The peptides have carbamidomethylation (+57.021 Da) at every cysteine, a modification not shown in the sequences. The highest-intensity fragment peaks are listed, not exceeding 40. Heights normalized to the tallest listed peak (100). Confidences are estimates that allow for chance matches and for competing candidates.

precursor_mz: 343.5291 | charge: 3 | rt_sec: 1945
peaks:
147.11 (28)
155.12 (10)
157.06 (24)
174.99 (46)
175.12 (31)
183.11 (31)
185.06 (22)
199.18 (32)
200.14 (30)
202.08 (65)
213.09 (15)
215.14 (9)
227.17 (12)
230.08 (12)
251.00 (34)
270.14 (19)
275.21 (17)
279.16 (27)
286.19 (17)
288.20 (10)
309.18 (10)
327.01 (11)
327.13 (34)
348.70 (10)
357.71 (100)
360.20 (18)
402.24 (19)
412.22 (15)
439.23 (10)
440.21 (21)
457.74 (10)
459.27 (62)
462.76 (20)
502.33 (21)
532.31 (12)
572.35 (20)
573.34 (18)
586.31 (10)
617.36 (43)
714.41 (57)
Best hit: SNLPDNLKK, secure, 99%
Modified residues: none
Molecular formula: C44H77N13O15
Precursor error: -0.7 ppm
Bonds covered: 6 of 8
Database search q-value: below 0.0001
Source protein: Cytoplasmic dynein 1 heavy chain 1 (DYNC1H1, Q14204)
Position in protein: 2026-2034
Protein's organism: Homo sapiens
Neutral mass: 1027.565 Da
Peak assignments: 147.11 y1 | 275.21 y2 | 502.33 y4 | 617.36 y5 | 309.18 y5++ | 714.41 y6 | 357.71 y6++ | 202.08 b2 | 412.22 b4 | 348.70 y6-H2O++ | 462.76 y8-NH3++ | 185.06 b2-NH3 | 213.09 internal PD | 230.08 internal DN | 327.13 internal PDN | 440.21 internal NLPD

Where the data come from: The sample was taken from Homo sapiens. Experimental condition: strain: RPTEC/TERT1; material: renal proximal tubular epithelial cells; genotype: APEX2 only; extract: streptavidin enrichment of biotinylated proteins. Digested with trypsin. Measured on Q Exactive.